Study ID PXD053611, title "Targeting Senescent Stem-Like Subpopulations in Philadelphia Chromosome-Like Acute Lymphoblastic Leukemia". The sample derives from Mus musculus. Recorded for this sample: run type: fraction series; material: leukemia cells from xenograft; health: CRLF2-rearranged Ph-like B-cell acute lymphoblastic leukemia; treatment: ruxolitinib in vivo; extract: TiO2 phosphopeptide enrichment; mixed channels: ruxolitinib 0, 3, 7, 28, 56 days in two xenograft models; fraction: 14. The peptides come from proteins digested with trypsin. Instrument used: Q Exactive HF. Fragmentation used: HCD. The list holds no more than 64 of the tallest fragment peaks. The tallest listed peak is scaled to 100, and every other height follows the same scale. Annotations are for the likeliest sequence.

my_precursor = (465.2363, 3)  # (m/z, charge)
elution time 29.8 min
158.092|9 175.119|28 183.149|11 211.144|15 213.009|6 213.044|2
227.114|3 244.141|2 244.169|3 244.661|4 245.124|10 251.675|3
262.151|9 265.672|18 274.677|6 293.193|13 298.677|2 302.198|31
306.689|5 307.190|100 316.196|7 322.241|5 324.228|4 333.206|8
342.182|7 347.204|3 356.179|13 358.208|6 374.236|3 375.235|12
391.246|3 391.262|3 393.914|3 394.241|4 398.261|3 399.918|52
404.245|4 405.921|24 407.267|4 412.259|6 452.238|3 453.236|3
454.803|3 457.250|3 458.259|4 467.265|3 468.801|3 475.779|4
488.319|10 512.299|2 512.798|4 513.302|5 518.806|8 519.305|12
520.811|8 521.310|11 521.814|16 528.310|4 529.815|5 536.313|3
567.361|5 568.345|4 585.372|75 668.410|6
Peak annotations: y1-NH3 158.092, y1 175.119, y2-H2O 244.141, y4++ 244.661, y2-NH3 245.124, y2 262.151, b2-H3PO4++ 265.672, internal PLI 324.228, b3-H3PO4++ 356.179, y3-NH3 358.208, y3 375.235, y7-NH3++ 453.236, y4 488.319, y5-H2O 567.361, y5-NH3 568.345, y5 585.372, y6-H3PO4 668.410
Potential peptides: {"[TMTpro]-S[Phospho]RT[Phospho]PLISR": "99%"}
Modifications: a TMTpro tag on the N-terminus, phosphorylation on S1 and phosphorylation on T3; Share of listed intensity explained: 33%; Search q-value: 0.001; Protein match: Serine/arginine repetitive matrix protein 2 (Srrm2, Q8BTI8); Residues: 1834-1841; Taxon: Mus musculus; Observed mass: 1392.687 Da; Residues whose order the peaks leave open: S1-T3